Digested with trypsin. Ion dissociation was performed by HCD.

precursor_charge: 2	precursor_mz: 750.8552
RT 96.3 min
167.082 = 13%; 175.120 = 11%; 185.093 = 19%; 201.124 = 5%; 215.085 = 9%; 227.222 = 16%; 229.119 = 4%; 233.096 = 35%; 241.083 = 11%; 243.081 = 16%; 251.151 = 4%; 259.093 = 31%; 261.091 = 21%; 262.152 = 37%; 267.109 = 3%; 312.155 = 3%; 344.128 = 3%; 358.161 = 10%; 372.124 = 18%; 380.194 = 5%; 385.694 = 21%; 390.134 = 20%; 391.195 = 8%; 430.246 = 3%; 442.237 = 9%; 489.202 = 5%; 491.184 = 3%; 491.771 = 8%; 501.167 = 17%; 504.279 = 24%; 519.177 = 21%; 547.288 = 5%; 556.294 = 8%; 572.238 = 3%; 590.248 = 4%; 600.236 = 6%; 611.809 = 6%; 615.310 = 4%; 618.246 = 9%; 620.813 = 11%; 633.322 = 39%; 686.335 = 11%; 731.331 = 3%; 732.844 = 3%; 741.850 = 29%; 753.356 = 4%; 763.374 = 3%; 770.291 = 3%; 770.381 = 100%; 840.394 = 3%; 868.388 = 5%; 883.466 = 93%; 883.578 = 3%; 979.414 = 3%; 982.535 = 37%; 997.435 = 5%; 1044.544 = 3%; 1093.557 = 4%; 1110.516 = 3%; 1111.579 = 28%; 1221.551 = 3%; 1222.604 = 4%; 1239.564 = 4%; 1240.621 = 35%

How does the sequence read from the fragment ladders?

Taking the precursor at m/z 750.8552 with its charge of 2+, we get a neutral mass of 1499.696 Da.

Stepping through the y ions from the C-terminus, beginning from water plus a proton (19.018):
y1 175.120: +156.102 = R
y2 262.152: +87.032 = S
y3 391.195: +129.043 = E
y4 504.279: +113.084 = L/I
y5 633.322: +129.043 = E
y6 770.381: +137.059 = H
y7 883.466: +113.085 = L/I
y8 982.535: +99.069 = V
y9 1111.579: +129.044 = E
y10 1240.621: +129.042 = E
What is left from the last y ion to MH+: 260.08 = possibly E + M

b series read N-terminus first; origin at a proton (1.007):
b2 261.091: +260.084 = possibly E + M
b3 390.134: +129.043 = E
b4 519.177: +129.043 = E
b5 618.246: +99.069 = V
b6 731.331: +113.085 = L/I
b7 868.388: +137.057 = H
b8 997.435: +129.047 = E
b9 1110.516: +113.081 = L/I
b10 1239.564: +129.048 = E
Gap between the last b ion and the whole peptide (MH+, less water): 243.13 = possibly D + K, or R + S

That gives <260.084>EEVLHELESR; these steps do not settle the rest. L stands for leucine or isoleucine, which have the same mass.

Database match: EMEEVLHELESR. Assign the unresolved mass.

The gap of 260.084 is EM, calculated 260.083.
Whole peptide: calculated 1499.693 Da, measured 1499.696.

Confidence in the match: 0.99
Ions assigned: 770.381: y(6)+, 883.466: y(7)+, 633.322: y(5)+, 262.152: y(2)+, 982.535: y(8)+, 1240.621: y(10)+, 233.096: a(2)+, 259.093: int EE, 741.850: prec-H2O++, 1111.579: y(9)+, 504.279: y(4)+, 519.177: b(4)+, 385.694: y(6)++, 261.091: b(2)+, 390.134: b(3)+, 372.124: b(3)-H2O+, 501.167: b(4)-H2O+, 243.081: b(2)-H2O+, 620.813: y(10)++, 686.335: y(11)++, 175.120: y(1)+, 241.083: int EE-H2O, 358.161: int EEV, 442.237: y(7)++, 618.246: b(5)+, 491.771: y(8)++, 391.195: y(3)+, 556.294: y(9)++, 611.809: y(10)-H2O++, 600.236: b(5)-H2O+, 380.194: int LHE, 547.288: y(9)-H2O++, 868.388: b(7)+, 489.202: int MEEV, 201.124: int EV-CO, 997.435: b(8)+, 1222.604: y(10)-H2O+, 1093.557: y(9)-H2O+, 229.119: int EV, 753.356: y(6)-NH3+, 590.248: a(5)+, 1239.564: b(10)+, 615.310: y(5)-H2O+, 251.151: int LH, 1110.516: b(9)+, 1221.551: b(10)-H2O+, 840.394: a(7)+, 267.109: int HE, 731.331: b(6)+, 979.414: b(8)-H2O+, 491.184: a(4)+